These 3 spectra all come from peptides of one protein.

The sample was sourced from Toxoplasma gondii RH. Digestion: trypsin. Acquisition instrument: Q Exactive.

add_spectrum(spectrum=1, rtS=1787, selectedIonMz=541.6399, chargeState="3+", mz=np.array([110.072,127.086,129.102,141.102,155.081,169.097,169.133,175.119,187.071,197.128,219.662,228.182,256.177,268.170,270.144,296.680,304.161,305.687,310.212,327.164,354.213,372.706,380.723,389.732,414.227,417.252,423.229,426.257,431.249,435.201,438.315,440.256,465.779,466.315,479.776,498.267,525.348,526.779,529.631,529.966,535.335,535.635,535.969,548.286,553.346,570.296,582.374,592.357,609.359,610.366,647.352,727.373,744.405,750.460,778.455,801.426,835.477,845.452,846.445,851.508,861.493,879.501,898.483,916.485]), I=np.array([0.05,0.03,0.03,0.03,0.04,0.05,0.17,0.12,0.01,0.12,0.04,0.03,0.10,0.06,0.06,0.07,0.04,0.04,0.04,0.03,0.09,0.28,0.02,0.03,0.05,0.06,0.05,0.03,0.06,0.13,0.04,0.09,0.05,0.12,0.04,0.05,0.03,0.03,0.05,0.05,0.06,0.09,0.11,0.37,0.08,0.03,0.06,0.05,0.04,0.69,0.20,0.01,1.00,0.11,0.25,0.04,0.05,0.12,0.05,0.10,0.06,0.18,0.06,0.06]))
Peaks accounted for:
mz,ion
175.119,y1
304.161,y2
435.201,y3
548.286,y4
647.352,y5
744.405,y6
372.706,y6++
845.452,y7
423.229,y7++
916.485,y8
256.177,b2
466.315,b4
553.346,b5
610.366,b6
305.687,b6++
354.213,b7++
778.455,b8
389.732,b8++
879.501,b9
440.256,b9++
727.373,y6-NH3
414.227,y7-H2O++
898.483,y8-H2O
498.267,y9-H2O++
526.779,y10-H2O++
570.296,y11-H2O++
535.335,b5-H2O
268.170,b5-H2O++
592.357,b6-H2O
296.680,b6-H2O++
380.723,b8-H2O++
861.493,b9-H2O
431.249,b9-H2O++
479.776,b10-H2O++
228.182,a2
438.315,a4
525.348,a5
582.374,a6
750.460,a8
851.508,a9
535.635,precursor-H2O+++
535.969,precursor-NH3+++
127.086,GP-CO internal
141.102,PA-CO internal
155.081,GP internal
169.097,PA internal
169.133,VP-CO internal
197.128,VP internal
270.144,PAT internal
310.212,VPI internal
327.164,GPAT internal
ID: RVPISGPATPVLMER
Confidence: high

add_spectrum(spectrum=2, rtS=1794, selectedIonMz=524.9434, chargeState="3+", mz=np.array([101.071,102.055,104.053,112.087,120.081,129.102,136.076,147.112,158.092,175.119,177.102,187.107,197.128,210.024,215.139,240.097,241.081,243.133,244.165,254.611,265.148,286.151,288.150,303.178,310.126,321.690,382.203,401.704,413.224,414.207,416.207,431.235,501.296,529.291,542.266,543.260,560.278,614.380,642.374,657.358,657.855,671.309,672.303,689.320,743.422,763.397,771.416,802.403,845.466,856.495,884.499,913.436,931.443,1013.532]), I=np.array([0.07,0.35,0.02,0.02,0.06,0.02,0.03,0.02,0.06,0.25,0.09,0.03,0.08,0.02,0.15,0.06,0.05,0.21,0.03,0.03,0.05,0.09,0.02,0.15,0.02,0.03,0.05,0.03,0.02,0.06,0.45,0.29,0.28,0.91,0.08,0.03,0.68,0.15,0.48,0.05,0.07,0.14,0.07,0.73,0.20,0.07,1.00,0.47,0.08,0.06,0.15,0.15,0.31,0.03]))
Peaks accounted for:
mz,ion
175.119,y1
303.178,y2
431.235,y3
560.278,y4
689.320,y5
802.403,y6
401.704,y6++
931.443,y7
288.150,b2
416.207,b3
529.291,b4
265.148,b4++
642.374,b5
321.690,b5++
771.416,b6
884.499,b7
158.092,y1-NH3
286.151,y2-NH3
413.224,y3-H2O
414.207,y3-NH3
542.266,y4-H2O
671.309,y5-H2O
913.436,y7-H2O
501.296,a4
614.380,a5
743.422,a6
215.139,LE-CO internal
243.133,LE internal
101.071,immonium Q
102.055,immonium E
104.053,immonium M
112.087,immonium R-NH3
ID: RMQLLELEEQQR
Confidence: high

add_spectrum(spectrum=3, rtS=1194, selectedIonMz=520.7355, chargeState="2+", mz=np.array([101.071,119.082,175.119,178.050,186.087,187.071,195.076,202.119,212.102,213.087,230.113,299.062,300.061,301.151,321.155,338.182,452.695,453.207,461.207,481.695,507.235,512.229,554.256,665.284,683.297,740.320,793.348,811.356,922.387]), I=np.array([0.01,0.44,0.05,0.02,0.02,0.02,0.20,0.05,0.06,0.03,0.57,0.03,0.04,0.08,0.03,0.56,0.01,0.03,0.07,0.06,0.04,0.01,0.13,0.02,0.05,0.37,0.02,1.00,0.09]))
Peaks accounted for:
mz,ion
175.119,y1
338.182,y2
453.207,y3
554.256,y4
683.297,y5
740.320,y6
811.356,y7
230.113,b2
301.151,b3
321.155,y2-NH3
665.284,y5-H2O
793.348,y7-H2O
922.387,y8-NH3
461.207,y8-H2O++
212.102,b2-H2O
213.087,b2-NH3
202.119,a2
187.071,GE internal
101.071,immonium Q
ID: TQAGETDYR
Confidence: high

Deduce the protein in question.
Alveolin domain containing intermediate filament IMC14 (BN1205_073840, V4YVB5).

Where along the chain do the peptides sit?
RVPISGPATPVLMER (235-249), RMQLLELEEQQR (510-521), TQAGETDYR (605-613).

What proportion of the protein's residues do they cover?
Of the 733 residues in the protein, the peptides cover 36, or 5%.